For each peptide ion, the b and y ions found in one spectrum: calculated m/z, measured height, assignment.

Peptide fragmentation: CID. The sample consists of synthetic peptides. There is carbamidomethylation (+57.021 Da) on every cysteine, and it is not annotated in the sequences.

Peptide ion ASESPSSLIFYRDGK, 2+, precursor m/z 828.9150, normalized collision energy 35
288.119=2 <b3>
319.161=3 <y3>
375.151=4 <b4>
472.204=4 <b5>
475.262=15 <y4>
506.285=1 <y8 2+>
549.801=4 <y9 2+>
559.236=3 <b6>
593.317=2 <y10 2+>
638.326=35 <y5>
641.843=67 <y11 2+>
646.268=3 <b7>
669.838=2 <b12 2+>
685.359=79 <y12 2+>
727.352=3 <b13 2+>
749.880=24 <y13 2+>
755.862=4 <b14 2+>
759.352=8 <b8>
785.394=100 <y6>
793.396=20 <y14 2+>
872.436=9 <b9>
898.478=58 <y7>
1011.562=20 <y8>
1019.504=6 <b10>
1098.594=14 <y9>
1182.568=3 <b11>
1185.626=14 <y10>
1282.679=56 <y11>
1338.669=6 <b12>
1369.711=8 <y12>
1453.696=40 <b13>
1498.754=1 <y13>
1510.717=6 <b14>

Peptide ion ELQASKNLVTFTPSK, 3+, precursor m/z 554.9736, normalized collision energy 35
216.626=2 <y4 2+>
243.134=1 <b2>
331.198=8 <y3>
340.684=13 <y6 2+>
371.193=2 <b3>
390.219=7 <y7 2+>
432.245=8 <y4>
442.745=23 <b8 2+>
492.280=39 <b9 2+>
529.262=3 <b5>
542.803=44 <b10 2+>
567.830=3 <y10 2+>
579.314=15 <y5>
611.346=5 <y11 2+>
616.338=4 <b11 2+>
646.864=13 <y12 2+>
657.357=2 <b6>
666.862=2 <b12 2+>
680.361=100 <y6>
710.893=14 <y13 2+>
758.904=2 <b14 2+>
767.435=2 <y14 2+>
771.400=1 <b7>
779.430=13 <y7>
884.484=6 <b8>
983.552=4 <b9>

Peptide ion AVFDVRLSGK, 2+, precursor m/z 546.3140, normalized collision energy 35
171.113=6 <b2>
204.134=4 <y2>
291.166=3 <y3>
318.181=2 <b3>
330.214=24 <y6 2+>
387.727=4 <y7 2+>
401.235=1 <b7 2+>
404.250=4 <y4>
433.208=14 <b4>
461.261=100 <y8 2+>
510.795=15 <y9 2+>
532.277=2 <b5>
560.352=8 <y5>
659.420=35 <y6>
688.378=5 <b6>
774.447=21 <y7>
801.462=4 <b7>
888.494=8 <b8>
921.515=43 <y8>
945.515=6 <b9>

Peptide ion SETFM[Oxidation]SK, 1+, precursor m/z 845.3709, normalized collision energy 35
318.130=6 <b3>
381.180=22 <y3>
465.198=9 <b4>
528.249=18 <y4>
612.233=10 <b5>
629.296=100 <y5>
699.265=20 <b6>
758.339=2 <y6>

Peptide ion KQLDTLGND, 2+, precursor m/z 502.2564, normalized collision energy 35
243.140=3 <b4 2+>
248.088=12 <y2>
257.161=7 <b2>
293.663=1 <b5 2+>
305.109=29 <y3>
350.205=4 <b6 2+>
370.245=47 <b3>
378.716=6 <b7 2+>
418.193=22 <y4>
435.738=78 <b8 2+>
485.272=48 <b4>
519.241=16 <y5>
586.320=29 <b5>
634.268=32 <y6>
699.404=100 <b6>
747.352=15 <y7>
756.425=30 <b7>
870.468=17 <b8>
875.411=17 <y8>

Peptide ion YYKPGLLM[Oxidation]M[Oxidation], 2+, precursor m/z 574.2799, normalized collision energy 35
166.053=3 <y1>
276.644=2 <b4 2+>
313.089=8 <y2>
327.134=22 <b2>
361.697=3 <b6 2+>
411.217=3 <y7 2+>
426.173=10 <y3>
455.229=17 <b3>
491.757=4 <b8 2+>
492.748=4 <y8 2+>
539.257=2 <y4>
552.282=6 <b4>
596.278=2 <y5>
609.303=2 <b5>
693.331=100 <y6>
722.387=13 <b6>
821.426=55 <y7>
835.471=8 <b7>
982.507=11 <b8>
984.489=2 <y8>